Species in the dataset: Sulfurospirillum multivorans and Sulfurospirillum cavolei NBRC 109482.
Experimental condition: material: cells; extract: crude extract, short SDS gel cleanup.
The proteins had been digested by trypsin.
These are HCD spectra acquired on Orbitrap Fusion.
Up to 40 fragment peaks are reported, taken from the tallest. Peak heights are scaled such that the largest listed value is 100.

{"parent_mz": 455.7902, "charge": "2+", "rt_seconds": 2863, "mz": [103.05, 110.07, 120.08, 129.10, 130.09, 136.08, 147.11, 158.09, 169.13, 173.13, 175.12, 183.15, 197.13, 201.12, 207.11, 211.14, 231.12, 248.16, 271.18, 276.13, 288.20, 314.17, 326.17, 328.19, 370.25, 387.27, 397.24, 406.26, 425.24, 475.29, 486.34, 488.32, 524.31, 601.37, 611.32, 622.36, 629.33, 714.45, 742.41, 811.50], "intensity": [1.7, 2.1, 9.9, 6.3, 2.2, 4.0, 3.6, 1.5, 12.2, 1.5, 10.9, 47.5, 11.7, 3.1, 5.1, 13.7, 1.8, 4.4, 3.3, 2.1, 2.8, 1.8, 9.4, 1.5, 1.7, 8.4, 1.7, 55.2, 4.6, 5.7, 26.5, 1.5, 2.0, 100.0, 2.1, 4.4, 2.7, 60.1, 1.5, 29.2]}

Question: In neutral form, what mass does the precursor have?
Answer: Neutral mass: 909.566 Da; formula: (m/z − 1.00728) × 2.

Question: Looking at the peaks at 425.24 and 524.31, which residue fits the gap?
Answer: It works out to 99.07, which fits valine (V) (residue mass 99.07).

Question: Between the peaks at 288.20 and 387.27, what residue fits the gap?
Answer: A residue mass of 99.07, that of valine (V), matches the observed gap of 99.07.

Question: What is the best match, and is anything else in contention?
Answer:
  VPIDVVLR 99%

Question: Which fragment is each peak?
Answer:
- 158.09: y1-NH3
- 169.13: a2
- 175.12: y1
- 183.15: int(PI-CO)
- 197.13: b2
- 211.14: int(PI)
- 271.18: y2-NH3
- 288.20: y2
- 314.17: int(DVV)
- 326.17: int(PID)
- 328.19: int(IDV)
- 370.25: y3-NH3
- 387.27: y3
- 397.24: a4
- 406.26: y7 2+
- 425.24: b4
- 486.34: y4
- 524.31: b5
- 601.37: y5
- 714.45: y6
- 811.50: y7

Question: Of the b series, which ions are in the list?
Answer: b2, b4 and b5.